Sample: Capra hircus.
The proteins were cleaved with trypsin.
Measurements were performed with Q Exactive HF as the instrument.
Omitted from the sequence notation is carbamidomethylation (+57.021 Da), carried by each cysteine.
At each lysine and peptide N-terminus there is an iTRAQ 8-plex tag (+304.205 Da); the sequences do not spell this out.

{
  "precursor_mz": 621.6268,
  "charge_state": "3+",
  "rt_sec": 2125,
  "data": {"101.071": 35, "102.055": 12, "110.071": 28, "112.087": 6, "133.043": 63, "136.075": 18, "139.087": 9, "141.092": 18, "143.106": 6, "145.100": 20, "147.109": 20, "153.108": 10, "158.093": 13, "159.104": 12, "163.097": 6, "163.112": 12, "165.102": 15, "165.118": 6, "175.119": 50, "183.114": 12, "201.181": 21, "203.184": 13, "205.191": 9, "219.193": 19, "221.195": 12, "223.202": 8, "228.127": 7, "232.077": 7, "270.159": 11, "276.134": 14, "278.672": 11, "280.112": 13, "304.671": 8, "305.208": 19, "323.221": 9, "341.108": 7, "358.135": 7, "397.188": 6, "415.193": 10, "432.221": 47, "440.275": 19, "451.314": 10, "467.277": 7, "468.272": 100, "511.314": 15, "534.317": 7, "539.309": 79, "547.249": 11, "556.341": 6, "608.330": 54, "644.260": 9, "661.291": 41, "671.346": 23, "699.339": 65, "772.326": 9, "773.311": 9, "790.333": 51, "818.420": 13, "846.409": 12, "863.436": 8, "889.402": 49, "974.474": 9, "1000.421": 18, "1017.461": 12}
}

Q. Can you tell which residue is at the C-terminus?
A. R = arginine.

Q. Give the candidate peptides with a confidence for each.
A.
#1 YACFQVENDQER - 99%

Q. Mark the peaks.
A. Imm-Q (101.071), Imm-E (102.055), Imm-R-NH3 (112.087), Imm-C(cam) (133.043), Imm-Y (136.075), y1-NH3 (158.093), y1 (175.119), internal AC (232.077), internal FQ (276.134), internal NDQ (358.135), y3-NH3 (415.193), y3 (432.221), b1 (468.272), a2 (511.314), b2 (539.309), y4 (547.249), y5-NH3 (644.260), y5 (661.291), a3 (671.346), b3 (699.339), y6-H2O (772.326), y6-NH3 (773.311), y6 (790.333), a4 (818.420), b4 (846.409), y7 (889.402), b5 (974.474), y8 (1017.461)

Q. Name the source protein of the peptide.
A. SEC24 homolog C, COPII coat complex component (SEC24C, A0A452DKU4), residues 746 to 757 (not unique: other genes encoding it, 2).